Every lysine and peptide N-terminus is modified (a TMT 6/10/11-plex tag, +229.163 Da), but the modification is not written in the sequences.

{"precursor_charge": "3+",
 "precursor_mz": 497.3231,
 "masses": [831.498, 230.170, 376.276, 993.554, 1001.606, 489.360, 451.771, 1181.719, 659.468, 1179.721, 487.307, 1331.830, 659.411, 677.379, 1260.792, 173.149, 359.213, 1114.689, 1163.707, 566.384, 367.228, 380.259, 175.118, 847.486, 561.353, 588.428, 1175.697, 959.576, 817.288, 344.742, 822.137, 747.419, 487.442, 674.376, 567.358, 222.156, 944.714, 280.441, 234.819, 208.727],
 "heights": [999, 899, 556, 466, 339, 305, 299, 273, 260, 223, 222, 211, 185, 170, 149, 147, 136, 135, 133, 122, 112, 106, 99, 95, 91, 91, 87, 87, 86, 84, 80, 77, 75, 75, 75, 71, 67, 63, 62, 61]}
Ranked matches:
* EKDAVLK - 0.50
* EKDAVIK - 0.50
Neutral mass: 1488.947 Da
Assignments under the best match: whole tag = 230.170; b1 = 359.213; y1 = 376.276; b4++ = 451.771; y2 = 489.360; y6++ = 566.384; y3 = 588.428; y4 = 659.468; b3 = 831.498; b5 = 1001.606; b6 = 1114.689

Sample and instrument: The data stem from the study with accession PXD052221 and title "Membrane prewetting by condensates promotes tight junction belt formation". The specimen is from Canis lupus familiaris. The digesting enzyme was trypsin. Mass spectrometer: Orbitrap Fusion Lumos.